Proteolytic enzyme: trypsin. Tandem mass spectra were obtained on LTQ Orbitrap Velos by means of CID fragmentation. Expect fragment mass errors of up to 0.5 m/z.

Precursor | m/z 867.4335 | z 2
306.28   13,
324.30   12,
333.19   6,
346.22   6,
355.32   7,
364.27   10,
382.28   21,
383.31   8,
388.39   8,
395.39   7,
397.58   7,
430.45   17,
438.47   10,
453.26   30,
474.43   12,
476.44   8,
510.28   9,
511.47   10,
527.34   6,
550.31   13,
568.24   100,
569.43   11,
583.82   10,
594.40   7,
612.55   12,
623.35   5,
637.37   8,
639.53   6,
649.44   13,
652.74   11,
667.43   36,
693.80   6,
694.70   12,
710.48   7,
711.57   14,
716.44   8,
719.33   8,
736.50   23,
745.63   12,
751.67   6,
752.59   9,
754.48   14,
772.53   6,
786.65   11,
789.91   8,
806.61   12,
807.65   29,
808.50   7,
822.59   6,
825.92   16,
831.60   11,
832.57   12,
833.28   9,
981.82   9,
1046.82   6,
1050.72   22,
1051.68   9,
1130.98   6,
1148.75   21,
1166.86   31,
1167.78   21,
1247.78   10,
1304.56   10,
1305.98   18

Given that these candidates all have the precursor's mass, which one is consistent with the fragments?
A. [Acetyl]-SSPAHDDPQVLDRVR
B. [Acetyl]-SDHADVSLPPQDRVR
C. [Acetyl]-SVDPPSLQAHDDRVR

Candidate B.

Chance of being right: 0.90
Peak labels: 430.45 y3 | 1166.86 y10 | 745.63 y13^2 | 382.28 b3 | 453.26 b4 | 568.24 b5 | 667.43 b6 | 754.48 b7 | 752.59 y6-H2O | 1050.72 y9-NH3 | 1148.75 y10-H2O | 364.27 b3-H2O | 550.31 b5-H2O | 649.44 b6-H2O | 639.53 a6 | 736.50 b7-H2O or y13-H2O^2 | 569.43 b5 13C | 1051.68 y9-NH3 13C | 1167.78 y10 13C